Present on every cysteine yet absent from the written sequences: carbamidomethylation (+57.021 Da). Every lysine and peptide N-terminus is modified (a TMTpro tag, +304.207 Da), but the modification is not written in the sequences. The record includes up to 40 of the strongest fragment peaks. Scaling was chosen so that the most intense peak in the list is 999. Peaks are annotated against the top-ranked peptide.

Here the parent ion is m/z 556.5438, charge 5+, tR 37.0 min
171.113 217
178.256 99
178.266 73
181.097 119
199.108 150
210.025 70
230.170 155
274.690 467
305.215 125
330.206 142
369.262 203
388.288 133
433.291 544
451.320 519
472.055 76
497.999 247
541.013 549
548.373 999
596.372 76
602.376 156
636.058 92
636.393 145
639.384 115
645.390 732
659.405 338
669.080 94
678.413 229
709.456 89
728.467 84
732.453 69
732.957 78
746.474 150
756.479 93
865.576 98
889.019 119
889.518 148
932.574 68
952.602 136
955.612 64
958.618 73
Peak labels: 451.32 (y1) | 548.37 (y2) | 274.69 (y2 2+) | 746.47 (y4) | 369.26 (b1 2+) | 865.58 (b2) | 433.29 (b2 2+) | 498.00 (b5 3+) | 541.01 (b6 3+) | 602.38 (b8 3+) | 645.39 (b9 3+) | 678.41 (b10 3+) | 728.47 (y4-H2O) | 171.11 (int. PT-CO) | 181.10 (int. PT-H2O) | 199.11 (int. PT) | 659.41 (int. PKE) | 305.22 (intact tag)
Proposed sequence: KQPPKEPSEVPTPK 0.99
Calculated mass: 2777.6797 Da
Matched intensity: 73%
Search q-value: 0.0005
Observed mass: 2777.683 Da
Order taken from the database: P3-K5, P7-S8, P11-T12

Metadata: Biological source: Mus musculus. The digesting enzyme was trypsin. For these measurements the instrument was Orbitrap Fusion Lumos and fragmentation was done by HCD.